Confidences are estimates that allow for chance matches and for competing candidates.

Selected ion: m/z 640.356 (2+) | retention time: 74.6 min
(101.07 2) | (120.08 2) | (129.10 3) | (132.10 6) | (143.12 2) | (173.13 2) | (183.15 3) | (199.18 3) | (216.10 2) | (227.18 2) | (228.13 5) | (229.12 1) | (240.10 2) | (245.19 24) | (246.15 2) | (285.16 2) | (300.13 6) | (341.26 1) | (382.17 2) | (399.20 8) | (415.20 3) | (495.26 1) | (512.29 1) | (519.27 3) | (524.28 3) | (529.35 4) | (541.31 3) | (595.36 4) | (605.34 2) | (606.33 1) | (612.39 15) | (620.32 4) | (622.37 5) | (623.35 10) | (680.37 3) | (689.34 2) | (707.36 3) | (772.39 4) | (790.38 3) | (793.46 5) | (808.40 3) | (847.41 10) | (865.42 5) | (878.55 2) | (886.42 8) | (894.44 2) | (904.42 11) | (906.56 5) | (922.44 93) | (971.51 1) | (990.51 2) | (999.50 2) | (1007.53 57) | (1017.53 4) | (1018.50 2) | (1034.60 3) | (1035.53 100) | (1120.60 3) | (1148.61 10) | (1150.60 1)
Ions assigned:
| m/z | ion |
|---|---|
| 132.10 | y1 |
| 245.19 | y2 |
| 519.27 | b4 |
| 620.32 | b5 |
| 707.36 | b6 |
| 808.40 | b7 |
| 865.42 | b8 |
| 922.44 | b9 |
| 1035.53 | b10 |
| 1148.61 | b11 |
| 227.18 | y2-H2O |
| 689.34 | b6-H2O |
| 790.38 | b7-H2O |
| 847.41 | b8-H2O |
| 904.42 | b9-H2O |
| 1018.50 | b10-NH3 |
| 894.44 | a9 |
| 1007.53 | a10 |
| 216.10 | int. NT |
| 228.13 | int. GGL |
| 120.08 | immonium F |
Likeliest peptide: RTFNTSTGGLLL, 0.99
Molecular formula: C56H94N16O18; Calculated mass: 1278.6932 Da; Share of listed intensity explained: 73%; Bonds covered: 8 of 11; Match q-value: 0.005; Protein: X-ray repair cross-complementing protein 6 (XRCC6, P12956); Protein positions: 301-312; Organism: Homo sapiens

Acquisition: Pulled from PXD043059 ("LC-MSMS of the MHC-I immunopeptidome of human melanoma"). The sample under study is from Homo sapiens. Experimental condition: extract: MHC class I immunoprecipitated peptides. Keep in mind that nobody digested this sample with a protease before measuring it. What were the spectra measured on? orbitrap.